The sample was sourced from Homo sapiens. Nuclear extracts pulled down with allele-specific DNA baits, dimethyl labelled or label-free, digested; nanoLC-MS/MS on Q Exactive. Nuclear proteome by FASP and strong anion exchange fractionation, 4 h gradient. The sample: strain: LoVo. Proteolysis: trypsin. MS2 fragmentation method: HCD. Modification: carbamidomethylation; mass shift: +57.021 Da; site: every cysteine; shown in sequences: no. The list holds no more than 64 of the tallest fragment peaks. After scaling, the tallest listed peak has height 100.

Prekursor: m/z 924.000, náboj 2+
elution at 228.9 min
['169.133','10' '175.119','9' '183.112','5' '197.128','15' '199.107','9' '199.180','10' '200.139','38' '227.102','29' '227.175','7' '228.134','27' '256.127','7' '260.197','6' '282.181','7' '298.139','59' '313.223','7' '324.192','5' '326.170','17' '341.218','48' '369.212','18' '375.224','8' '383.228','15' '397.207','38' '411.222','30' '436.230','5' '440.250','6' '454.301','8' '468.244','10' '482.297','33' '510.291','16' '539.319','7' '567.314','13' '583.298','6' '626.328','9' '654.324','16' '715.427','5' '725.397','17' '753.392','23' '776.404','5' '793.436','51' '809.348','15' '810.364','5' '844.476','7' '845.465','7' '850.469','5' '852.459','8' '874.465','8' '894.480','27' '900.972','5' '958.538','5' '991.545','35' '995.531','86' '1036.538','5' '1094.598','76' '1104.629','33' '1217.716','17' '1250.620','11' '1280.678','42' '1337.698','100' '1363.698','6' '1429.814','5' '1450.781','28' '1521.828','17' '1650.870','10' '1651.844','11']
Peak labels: 175.119 = y1 +R | 436.230 = y3 +NF | 583.298 = y4 +F | 793.436 = y6 +PL | 894.480 = y7 +T | 995.531 = y8 +T | 1094.598 = y9 +V | 1280.678 = y10 +W | 1337.698 = y11 +G | 1450.781 = y12 +L | 1521.828 = y13 +A | 1650.870 = y14 +E | 874.465 = y15++ +P | 197.128 = b2 +VP | 326.170 = b3 +E | 397.207 = b4 +A | 510.291 = b5 +L | 567.314 = b6 +G | 753.392 = b7 +W | 852.459 = b8 +V | 776.404 = y6-NH3 | 1036.538 = b10-H2O | 169.133 = a2 | 369.212 = a4 | 482.297 = a5 | 539.319 = a6 | 725.397 = a7 | 199.107 = TP internal | 227.102 = PE internal | 298.139 = PEA internal | 411.222 = PEAL internal | 468.244 = PEALG internal | 654.324 = PEALGW internal
Peptide matches:
1) VPEALGWVTTPLFNFR, 99%
Monoisotopic mass: 1845.9778 Da; Bonds covered: 13 of 15; Protein match: Phosphatidylinositol 4-phosphate 3-kinase C2 domain-containing subunit beta (PIK3C2B, O00750); Protein's organism: Homo sapiens